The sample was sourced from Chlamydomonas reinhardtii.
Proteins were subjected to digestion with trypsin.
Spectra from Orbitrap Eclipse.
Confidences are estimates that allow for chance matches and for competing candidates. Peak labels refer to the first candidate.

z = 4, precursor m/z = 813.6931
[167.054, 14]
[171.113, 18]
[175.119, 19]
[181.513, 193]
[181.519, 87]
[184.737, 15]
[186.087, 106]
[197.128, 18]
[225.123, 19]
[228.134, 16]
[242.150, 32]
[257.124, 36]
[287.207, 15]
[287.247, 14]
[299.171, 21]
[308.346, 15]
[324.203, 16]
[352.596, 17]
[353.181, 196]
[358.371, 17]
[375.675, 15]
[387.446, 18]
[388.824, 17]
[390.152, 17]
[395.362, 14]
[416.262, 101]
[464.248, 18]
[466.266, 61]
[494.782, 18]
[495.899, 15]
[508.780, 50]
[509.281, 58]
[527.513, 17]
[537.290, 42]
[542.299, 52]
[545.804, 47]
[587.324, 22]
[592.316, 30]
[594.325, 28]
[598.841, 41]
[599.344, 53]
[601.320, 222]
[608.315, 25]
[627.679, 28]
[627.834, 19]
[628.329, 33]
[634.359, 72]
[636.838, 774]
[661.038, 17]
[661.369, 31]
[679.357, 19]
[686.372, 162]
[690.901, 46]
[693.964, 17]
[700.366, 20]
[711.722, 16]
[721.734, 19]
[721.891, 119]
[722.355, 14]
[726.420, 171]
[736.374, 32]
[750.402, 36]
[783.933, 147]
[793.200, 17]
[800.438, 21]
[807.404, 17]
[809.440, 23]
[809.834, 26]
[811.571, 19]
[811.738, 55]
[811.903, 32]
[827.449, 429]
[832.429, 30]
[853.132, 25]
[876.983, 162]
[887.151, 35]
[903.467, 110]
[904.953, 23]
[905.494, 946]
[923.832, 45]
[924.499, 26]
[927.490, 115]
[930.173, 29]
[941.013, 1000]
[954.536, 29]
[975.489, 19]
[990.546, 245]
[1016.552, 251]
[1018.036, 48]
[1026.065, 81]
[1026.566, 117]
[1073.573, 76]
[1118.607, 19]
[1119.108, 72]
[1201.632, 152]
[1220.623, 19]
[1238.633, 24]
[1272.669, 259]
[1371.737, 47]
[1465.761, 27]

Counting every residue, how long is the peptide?
It contains 31 residues.

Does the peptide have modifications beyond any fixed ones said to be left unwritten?
Yes. Modification entry: cyclisation to pyroglutamate on the N-terminus.

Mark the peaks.
175.12 -> y1 +R | 416.26 -> y3 +QL | 927.49 -> y8 | 464.25 -> y8++ | 542.30 -> y9++ +R | 598.84 -> y10++ +L | 634.36 -> y11++ +A | 690.90 -> y12++ +L | 726.42 -> y13++ +A | 783.93 -> y14++ +D | 827.45 -> y15++ +S | 876.98 -> y16++ +V | 905.49 -> y17++ +G | 941.01 -> y18++ +A | 627.68 -> y18+++ | 990.55 -> y19++ +V | 1026.07 -> y20++ +A | 1118.61 -> y22++ +GQ | 853.13 -> y25+++ +HAL | 225.12 -> b2 +[-17.0265]-QL | 353.18 -> b3 +Q | 466.27 -> b4 +L | 594.33 -> b5 +Q | 832.43 -> b7 +TH | 903.47 -> b8 +A | 1016.55 -> b9 +L | 508.78 -> b9++ | 1073.57 -> b10 +G | 537.29 -> b10++ | 1201.63 -> b11 +Q | 601.32 -> b11++ | 1272.67 -> b12 +A | 636.84 -> b12++ | 1371.74 -> b13 +V | 686.37 -> b13++ | 721.89 -> b14++ +A | 750.40 -> b15++ +G | 592.32 -> b11-H2O++ | 627.83 -> b12-H2O++ | 628.33 -> b12-NH3++ | 197.13 -> a2 | 809.44 -> prec-NH3++++ | 171.11 -> int LG | 186.09 -> int GQ | 228.13 -> int VAG | 242.15 -> int LQ | 257.12 -> int GQA | 299.17 -> int LGQ | 509.28 -> b9++ M+1 | 599.34 -> y10++ M+1 | 1026.57 -> y20++ M+1

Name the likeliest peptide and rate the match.
1. [-17.0265]-QLQLQTHALGQAVAGVSDALALRPELGDQLR (99%)

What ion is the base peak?
The peak at m/z 941.013 is the ion y18++, which here means the last 18 residues (AGVSDALALRPELGDQLR), charge 2+.

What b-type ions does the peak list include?
b2, b3, b4, b5, b7, b8, b9, b10, b11, b12, b13, b14 and b15.